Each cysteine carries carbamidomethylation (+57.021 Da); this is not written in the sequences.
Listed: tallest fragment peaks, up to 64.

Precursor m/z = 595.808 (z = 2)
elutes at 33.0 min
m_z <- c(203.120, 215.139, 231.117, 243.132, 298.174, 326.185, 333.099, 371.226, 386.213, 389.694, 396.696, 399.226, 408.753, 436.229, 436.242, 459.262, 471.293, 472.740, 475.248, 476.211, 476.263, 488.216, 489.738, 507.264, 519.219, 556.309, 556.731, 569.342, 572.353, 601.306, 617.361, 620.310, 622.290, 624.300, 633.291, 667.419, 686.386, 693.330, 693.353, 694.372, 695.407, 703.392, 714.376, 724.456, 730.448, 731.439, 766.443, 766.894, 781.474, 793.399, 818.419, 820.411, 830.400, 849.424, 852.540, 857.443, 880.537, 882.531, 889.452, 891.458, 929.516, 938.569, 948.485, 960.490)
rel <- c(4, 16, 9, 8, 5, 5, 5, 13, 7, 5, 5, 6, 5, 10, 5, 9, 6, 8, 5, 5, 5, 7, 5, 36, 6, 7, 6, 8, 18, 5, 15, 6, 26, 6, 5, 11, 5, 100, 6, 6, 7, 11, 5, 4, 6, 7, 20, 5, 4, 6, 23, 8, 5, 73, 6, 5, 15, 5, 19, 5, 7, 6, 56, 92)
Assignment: EIVGVADAFNR (confident)
Modifications: none; Intensity explained: 42%; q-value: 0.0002; Protein: Localization factor PodJL (podJ, B8GXA0); Position in protein: 327-337; Species: Caulobacter vibrioides
Fragment annotation: 436.229 -> y3, 507.264 -> y4, 622.290 -> y5, 693.330 -> y6, 396.696 -> y7^2, 849.424 -> y8, 948.485 -> y9, 243.132 -> b2, 399.226 -> b4, 215.139 -> a2, 371.226 -> a4

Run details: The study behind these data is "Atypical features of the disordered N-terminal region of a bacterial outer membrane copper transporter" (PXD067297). Organism: Caulobacter vibrioides NA1000. Conditions of this sample: strain: NA1000; medium: PYE. Digestion enzyme: trypsin. The mass spectrometer used for acquisition was timsTOF Pro.